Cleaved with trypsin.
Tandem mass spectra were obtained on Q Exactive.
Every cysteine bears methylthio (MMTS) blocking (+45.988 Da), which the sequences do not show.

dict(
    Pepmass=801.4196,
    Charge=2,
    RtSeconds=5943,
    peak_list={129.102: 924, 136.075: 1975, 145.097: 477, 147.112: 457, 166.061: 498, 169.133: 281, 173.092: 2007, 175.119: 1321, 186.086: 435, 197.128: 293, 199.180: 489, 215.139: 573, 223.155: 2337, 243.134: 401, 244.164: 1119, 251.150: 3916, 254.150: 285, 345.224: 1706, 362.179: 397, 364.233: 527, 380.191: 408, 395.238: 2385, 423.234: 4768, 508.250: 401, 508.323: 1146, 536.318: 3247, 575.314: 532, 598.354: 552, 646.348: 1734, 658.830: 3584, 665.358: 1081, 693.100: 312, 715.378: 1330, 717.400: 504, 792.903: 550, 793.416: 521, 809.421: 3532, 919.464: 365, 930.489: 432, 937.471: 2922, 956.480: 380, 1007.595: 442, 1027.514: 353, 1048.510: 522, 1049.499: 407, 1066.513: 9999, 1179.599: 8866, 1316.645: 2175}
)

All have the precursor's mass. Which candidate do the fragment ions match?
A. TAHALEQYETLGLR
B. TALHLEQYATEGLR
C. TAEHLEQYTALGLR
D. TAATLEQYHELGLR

B (TALHLEQYATEGLR).

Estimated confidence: 0.99
Peaks accounted for: 136.075 [Imm-Y], 145.097 [a2], 173.092 [b2], 175.119 [y1], 215.139 [LE-28 internal], 223.155 [LH-28 internal], 243.134 [LE internal], 251.150 [LH internal], 345.224 [y3], 362.179 [HLE-18 internal], 364.233 [LHL internal], 380.191 [HLE internal], 395.238 [a4], 423.234 [b4], 508.250 [HLEQ internal], 508.323 [a5], 536.318 [b5], 575.314 [y5], 646.348 [y6], 658.830 [y11^2], 665.358 [b6], 715.378 [y12^2], 792.903 [prec-17^2], 793.416 [b7], 809.421 [y7], 919.464 [y8-18], 937.471 [y8], 956.480 [b8], 1027.514 [b9], 1048.510 [y9-18], 1049.499 [y9-17], 1066.513 [y9], 1179.599 [y10], 1316.645 [y11]